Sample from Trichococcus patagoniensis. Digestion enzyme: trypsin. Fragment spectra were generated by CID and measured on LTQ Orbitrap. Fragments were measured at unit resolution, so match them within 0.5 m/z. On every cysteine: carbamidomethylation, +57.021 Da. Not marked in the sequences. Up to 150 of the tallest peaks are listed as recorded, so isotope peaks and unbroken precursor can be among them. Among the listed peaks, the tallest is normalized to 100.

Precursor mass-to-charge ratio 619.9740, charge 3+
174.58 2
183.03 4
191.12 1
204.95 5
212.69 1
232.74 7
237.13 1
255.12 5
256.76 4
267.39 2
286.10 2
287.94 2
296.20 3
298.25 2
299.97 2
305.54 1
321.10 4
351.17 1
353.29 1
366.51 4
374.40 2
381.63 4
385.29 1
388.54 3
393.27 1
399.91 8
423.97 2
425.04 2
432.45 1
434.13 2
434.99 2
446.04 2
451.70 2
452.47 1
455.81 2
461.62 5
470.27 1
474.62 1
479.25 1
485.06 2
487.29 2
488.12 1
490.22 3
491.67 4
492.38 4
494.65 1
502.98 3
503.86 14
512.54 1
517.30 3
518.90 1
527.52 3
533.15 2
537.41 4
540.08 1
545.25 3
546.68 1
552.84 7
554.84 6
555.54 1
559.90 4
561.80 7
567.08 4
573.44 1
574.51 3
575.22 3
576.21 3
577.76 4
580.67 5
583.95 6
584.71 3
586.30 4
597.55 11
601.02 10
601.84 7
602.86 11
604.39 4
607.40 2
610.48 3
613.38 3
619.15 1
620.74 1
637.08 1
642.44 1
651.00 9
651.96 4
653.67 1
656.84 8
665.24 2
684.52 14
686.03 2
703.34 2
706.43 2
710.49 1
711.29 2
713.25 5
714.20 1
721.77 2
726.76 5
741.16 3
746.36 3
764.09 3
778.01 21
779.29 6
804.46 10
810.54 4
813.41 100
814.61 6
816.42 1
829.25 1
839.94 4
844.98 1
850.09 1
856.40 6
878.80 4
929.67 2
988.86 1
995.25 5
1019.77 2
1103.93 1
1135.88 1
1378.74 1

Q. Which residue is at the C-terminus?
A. R = arginine.

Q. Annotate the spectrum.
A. 613.38 y10^2+; 656.84 y11^2+ +S; 778.01 y13^2+ +EL; 813.41 y14^2+ +A; 552.84 b10^2+; 804.46 y14-H2O^2+; 286.10 b3-H2O; 601.02 b11-H2O^2+

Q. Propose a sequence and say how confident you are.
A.
- TMAELSDVEKNQISHR - 0.98